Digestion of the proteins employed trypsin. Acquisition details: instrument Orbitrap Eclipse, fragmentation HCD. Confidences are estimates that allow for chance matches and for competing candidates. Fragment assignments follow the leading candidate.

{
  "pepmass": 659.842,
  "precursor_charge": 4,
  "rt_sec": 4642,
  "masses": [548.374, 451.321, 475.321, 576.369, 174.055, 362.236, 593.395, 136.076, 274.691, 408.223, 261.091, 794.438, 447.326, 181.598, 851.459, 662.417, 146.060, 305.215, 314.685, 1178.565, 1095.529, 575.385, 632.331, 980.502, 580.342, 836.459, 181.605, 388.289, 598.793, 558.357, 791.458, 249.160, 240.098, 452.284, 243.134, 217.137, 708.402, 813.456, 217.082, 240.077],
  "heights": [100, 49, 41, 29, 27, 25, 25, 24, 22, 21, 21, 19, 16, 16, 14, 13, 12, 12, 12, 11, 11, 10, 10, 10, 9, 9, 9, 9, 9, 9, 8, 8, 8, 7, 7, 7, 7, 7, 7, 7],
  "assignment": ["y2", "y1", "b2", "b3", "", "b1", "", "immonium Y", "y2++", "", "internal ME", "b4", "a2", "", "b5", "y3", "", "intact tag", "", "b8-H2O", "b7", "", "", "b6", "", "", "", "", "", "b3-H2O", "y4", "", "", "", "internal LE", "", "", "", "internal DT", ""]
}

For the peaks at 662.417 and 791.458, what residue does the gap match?
The peaks are 129.041 apart, matching glutamate (E) with residue mass 129.043.

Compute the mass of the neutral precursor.
Neutral mass = 4 × (m/z − 1.00728) = 2635.339 Da.

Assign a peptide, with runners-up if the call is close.
(tmtpro)-GITW(diox)GEDTLMEYLENPK(tmtpro), 0.90

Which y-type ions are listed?
y1, y2, y3 and y4.

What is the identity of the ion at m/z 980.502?
m/z 980.502, ion b6, the first 6 residues (GITWGE), charge 1+.

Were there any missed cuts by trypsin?
Missed sites: 0.

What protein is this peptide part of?
Cytochrome c, somatic (Cycs, P62897), residues 57 to 73.